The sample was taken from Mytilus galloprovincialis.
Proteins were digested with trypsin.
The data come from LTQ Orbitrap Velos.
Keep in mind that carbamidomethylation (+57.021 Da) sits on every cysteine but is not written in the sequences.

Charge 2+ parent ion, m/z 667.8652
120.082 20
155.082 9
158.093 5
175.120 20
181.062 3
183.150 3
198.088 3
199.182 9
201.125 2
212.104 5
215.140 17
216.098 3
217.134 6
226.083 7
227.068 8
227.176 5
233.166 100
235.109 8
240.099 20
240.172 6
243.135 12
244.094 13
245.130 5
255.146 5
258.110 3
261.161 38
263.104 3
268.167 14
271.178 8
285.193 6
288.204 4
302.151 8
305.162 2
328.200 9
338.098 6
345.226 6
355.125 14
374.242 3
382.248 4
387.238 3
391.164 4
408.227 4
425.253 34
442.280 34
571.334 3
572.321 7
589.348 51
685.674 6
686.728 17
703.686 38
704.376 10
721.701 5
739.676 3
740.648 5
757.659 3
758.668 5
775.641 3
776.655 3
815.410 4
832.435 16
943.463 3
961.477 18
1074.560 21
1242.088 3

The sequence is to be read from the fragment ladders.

The precursor is at m/z 667.8652, its charge is 2+, and its neutral mass is 1333.716 Da.

y series | from C-terminus | start H2O + H+ (19.018):
y1 175.120: +156.102 = R
y2 288.204: +113.084 = L/I
y3 345.226: +57.022 = G
y4 442.280: +97.054 = P
y5 589.348: +147.068 = F
y6 704.376: +115.028 = D
y7 832.435: +128.059 = Q
y8 961.477: +129.042 = E
y9 1074.560: +113.083 = L/I
Going from the last y ion to the whole peptide (MH+): 260.16 = a gap that may be F + L/I (this step gives no order)

b series from the N-terminal end, starting value H+ (1.007):
b2 261.161: +260.154 = a gap that may be F + L/I (this step gives no order)
b3 374.242: +113.081 = L/I

These singly charged ions give only part of the sequence: <260.154>LEQDFPGLR. I and L are not distinguished.

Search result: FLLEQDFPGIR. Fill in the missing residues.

- FL: calculated 260.152, observed 260.154
Whole peptide: calculated 1333.703 Da, measured 1333.716.

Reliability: 99%
Ions assigned: 175.120: y1 | 288.204: y2 | 345.226: y3 | 442.280: y4 | 589.348: y5 | 704.376: y6 | 832.435: y7 | 961.477: y8 | 1074.560: y9 | 261.161: b2 | 374.242: b3 | 158.093: y1-NH3 | 271.178: y2-NH3 | 328.200: y3-NH3 | 425.253: y4-NH3 | 572.321: y5-NH3 | 815.410: y7-NH3 | 943.463: y8-H2O | 233.166: a2 | 155.082: internal PG | 199.182: internal LL-CO | 215.140: internal LE-CO | 216.098: internal QD-CO | 217.134: internal FP-CO | 227.176: internal LL | 235.109: internal DF-CO | 240.099: internal EQ-H2O | 243.135: internal LE | 244.094: internal QD | 245.130: internal FP | 258.110: internal EQ | 263.104: internal DF | 268.167: internal PGI | 302.151: internal FPG | 391.164: internal QDF | 120.082: imm F